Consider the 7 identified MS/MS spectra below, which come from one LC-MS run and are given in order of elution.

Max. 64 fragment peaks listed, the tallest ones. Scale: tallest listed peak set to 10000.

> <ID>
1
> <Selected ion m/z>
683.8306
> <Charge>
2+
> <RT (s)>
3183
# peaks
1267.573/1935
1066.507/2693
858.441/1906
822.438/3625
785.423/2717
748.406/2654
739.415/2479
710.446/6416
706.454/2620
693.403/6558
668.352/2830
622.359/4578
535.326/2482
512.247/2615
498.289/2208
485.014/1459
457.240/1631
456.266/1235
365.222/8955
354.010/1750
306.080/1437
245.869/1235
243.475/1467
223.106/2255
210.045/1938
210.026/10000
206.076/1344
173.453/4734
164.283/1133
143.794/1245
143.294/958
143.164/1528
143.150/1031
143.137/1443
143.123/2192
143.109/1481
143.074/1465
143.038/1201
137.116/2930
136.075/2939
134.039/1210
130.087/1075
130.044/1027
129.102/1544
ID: VGGSDEEASGIPSR(+6) (confident)
PTMs: a heavy SILAC label on R14; Matched intensity: 23%; Taxon: Homo sapiens; Order not fixed by the main ion series: G2-S4, D5-E6, E7-A8, G10-I11, P12-R14
Fragment annotation:
365.222  y(3)
622.359  y(6)
822.438  y(8)
1066.507  y(10)
535.326  y(5)
1267.573  y(13)
129.102  a(2)

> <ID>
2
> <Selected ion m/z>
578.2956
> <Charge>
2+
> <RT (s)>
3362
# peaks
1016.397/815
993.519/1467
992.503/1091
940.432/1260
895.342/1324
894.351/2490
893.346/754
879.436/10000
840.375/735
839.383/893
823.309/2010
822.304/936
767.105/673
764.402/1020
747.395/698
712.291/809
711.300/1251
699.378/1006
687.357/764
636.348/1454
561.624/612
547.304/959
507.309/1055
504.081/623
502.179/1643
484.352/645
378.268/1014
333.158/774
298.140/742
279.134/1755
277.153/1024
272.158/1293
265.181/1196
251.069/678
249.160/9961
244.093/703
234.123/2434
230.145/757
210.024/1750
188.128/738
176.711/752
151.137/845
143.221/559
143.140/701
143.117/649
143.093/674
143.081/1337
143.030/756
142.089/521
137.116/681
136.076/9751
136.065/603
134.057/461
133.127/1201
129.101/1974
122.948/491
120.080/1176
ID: YIDQEELNK(+4) (confident)
PTMs: a SILAC label on K9; Matched intensity: 50%; Order not fixed by the main ion series: none
Fragment annotation:
879.436  y(7)
249.160  a(2)
136.076  imm(Y)
502.179  DQEE internal
636.348  y(5)
133.127  y(1)-18
265.181  y(2)
992.503  y(8)
507.309  y(4)
277.153  b(2)
764.402  y(6)
378.268  y(3)
151.137  y(1)
244.093  DQ internal
747.395  y(6)-17

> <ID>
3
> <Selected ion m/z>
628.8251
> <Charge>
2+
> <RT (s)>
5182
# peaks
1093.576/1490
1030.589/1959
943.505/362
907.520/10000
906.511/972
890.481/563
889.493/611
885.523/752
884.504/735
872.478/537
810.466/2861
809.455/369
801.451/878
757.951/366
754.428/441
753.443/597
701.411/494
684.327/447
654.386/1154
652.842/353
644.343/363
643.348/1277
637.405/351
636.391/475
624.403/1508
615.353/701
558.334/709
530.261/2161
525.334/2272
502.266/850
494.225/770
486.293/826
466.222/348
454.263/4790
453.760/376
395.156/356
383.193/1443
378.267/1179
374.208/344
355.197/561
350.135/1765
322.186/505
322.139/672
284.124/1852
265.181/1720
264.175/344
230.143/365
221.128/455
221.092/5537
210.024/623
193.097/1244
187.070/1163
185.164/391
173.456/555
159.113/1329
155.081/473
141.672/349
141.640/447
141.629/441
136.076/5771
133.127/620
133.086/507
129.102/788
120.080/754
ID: YGEPGEVFINK(+4) (confident)
PTMs: a SILAC label on K11; Matched intensity: 67%; Taxon: Homo sapiens; Order not fixed by the main ion series: N10-K11
Fragment annotation:
907.520  y(8)
136.076  imm(Y)
221.092  b(2)
454.263  y(8)^2
810.466  y(7)
525.334  y(4)
530.261  PGEVF internal
284.124  GEP internal
350.135  b(3)
265.181  y(2)
624.403  y(5)
1093.576  y(10)
383.193  PGEV internal
643.348  PGEVFI internal
193.097  a(2)
378.267  y(3)
187.070  GE internal
120.080  imm(F)
322.139  a(3)
133.127  y(1)-18
753.443  y(6)
155.081  PG internal

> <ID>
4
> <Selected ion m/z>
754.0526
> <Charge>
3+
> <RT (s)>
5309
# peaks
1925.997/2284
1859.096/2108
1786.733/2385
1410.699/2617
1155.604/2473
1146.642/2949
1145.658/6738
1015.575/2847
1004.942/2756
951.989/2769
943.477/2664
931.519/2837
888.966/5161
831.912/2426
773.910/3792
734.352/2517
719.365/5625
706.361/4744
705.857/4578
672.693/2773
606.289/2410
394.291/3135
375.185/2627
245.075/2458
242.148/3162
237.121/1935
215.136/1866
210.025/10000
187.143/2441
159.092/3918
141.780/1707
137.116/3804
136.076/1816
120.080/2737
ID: EDLQLDK(+8)PASGVK(+8)EEWYAR(+10) (probable)
PTMs: a heavy SILAC label on K7, a heavy SILAC label on K13 and a heavy SILAC label on R19; Matched intensity: 33%; Taxon: Homo sapiens; Order not fixed by the main ion series: E1-D2, Q4-D6, P8-S10, G11-E14, E15-R19
Fragment annotation:
706.361  y(12)^2 M+1
705.857  y(12)^2
159.092  imm(W)
773.910  y(13)^2
672.693  y(17)^3
951.989  y(16)^2
943.477  y(16)-17^2
1410.699  y(12)
734.352  y(5)
1155.604  y(9)
245.075  b(2)
136.076  imm(Y)

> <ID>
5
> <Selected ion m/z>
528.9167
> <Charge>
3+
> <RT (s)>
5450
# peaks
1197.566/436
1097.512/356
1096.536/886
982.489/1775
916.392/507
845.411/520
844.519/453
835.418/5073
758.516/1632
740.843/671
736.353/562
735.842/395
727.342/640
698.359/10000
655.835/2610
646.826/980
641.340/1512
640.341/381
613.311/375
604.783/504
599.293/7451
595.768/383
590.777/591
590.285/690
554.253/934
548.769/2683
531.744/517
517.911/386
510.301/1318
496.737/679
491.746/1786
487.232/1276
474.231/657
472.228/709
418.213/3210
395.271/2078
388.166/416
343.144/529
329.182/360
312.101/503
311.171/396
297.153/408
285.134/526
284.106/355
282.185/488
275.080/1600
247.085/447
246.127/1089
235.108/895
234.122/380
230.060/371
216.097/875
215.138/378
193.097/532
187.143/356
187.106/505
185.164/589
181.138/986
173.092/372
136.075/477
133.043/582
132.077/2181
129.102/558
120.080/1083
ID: NC(cam)LTNFHGMDLTR(+6) (confident)
PTMs: carbamidomethylation on C2 and a heavy SILAC label on R13; Matched intensity: 71%; Taxon: Homo sapiens; Order not fixed by the main ion series: none
Fragment annotation:
698.359  y(6)
599.293  y(10)^2
835.418  y(7)
418.213  y(7)^2
548.769  y(9)^2
655.835  y(11)^2
395.271  y(3)
491.746  y(8)^2
982.489  y(8)
275.080  b(2)
641.340  y(5)
510.301  y(4)
120.080  imm(F)
181.138  y(1)
646.826  y(11)-18^2
1096.536  y(9)
216.097  TN internal
590.285  y(10)-18^2
727.342  y(12)-17^2
590.777  y(10)-17^2
133.043  imm(C(cam))
285.134  FH internal
282.185  y(2)
247.085  a(2)
1197.566  y(10)
388.166  b(3)
311.171  LTN-18 internal
735.842  y(12)^2
215.138  LT internal
329.182  LTN internal
187.143  LT-28 internal

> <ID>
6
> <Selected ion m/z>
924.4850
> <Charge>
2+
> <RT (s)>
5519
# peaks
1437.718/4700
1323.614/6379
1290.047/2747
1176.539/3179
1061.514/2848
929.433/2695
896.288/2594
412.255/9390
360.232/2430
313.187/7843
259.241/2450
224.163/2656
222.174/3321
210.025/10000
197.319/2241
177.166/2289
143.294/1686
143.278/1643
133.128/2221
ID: LAQVIFDK(+4)NDSDFEAK(+4) (probable)
PTMs: a SILAC label on K8 and a SILAC label on K16; Matched intensity: 52%; Taxon: Homo sapiens; Order not fixed by the main ion series: L1-Q3, N9-E14, A15-K16
Fragment annotation:
412.255  b(4)
313.187  b(3)
1323.614  y(11)
222.174  y(2)
1176.539  y(10)
1061.514  y(9)
929.433  y(8)
133.128  y(1)-18

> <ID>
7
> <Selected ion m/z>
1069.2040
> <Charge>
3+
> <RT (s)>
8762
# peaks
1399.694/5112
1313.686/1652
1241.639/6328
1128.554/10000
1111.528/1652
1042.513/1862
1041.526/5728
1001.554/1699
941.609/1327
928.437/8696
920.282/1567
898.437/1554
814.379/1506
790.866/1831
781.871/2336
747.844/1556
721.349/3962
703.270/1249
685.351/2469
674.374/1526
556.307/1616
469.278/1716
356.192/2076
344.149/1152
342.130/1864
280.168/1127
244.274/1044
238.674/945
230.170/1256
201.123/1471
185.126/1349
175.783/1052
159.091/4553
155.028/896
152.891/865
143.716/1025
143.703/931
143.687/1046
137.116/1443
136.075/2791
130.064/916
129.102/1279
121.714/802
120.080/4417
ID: LK(+8)GFGYAEFEDLDSLLSALSLNEESLGNR(+10) (probable)
PTMs: a heavy SILAC label on K2 and a heavy SILAC label on R29; Matched intensity: 60%; Taxon: Homo sapiens; Order not fixed by the main ion series: L1-Y6, A7-S14, S17-A18, N22-E23, G27-N28
Fragment annotation:
1128.554  y(10)
928.437  y(8)
1241.639  y(11)
1041.526  y(9)
1399.694  y(13)
120.080  imm(F)
136.075  imm(Y)
685.351  y(6)
781.871  b(14)-18^2
356.192  y(3)
790.866  b(14)^2
469.278  y(4)
1111.528  y(10)-17
556.307  y(5)
674.374  b(6)
201.123  SL internal
185.126  y(1)

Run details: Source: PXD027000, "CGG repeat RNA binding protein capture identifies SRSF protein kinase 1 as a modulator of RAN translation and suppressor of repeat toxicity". Sample source (organism): Homo sapiens. Experimental condition: strain: HEK293T; material: cells; extract: FLAG pull-down of PP7-tagged RNA. The proteins were cleaved with trypsin. Mass spectrometer: Orbitrap Fusion. Fragmentation method: HCD.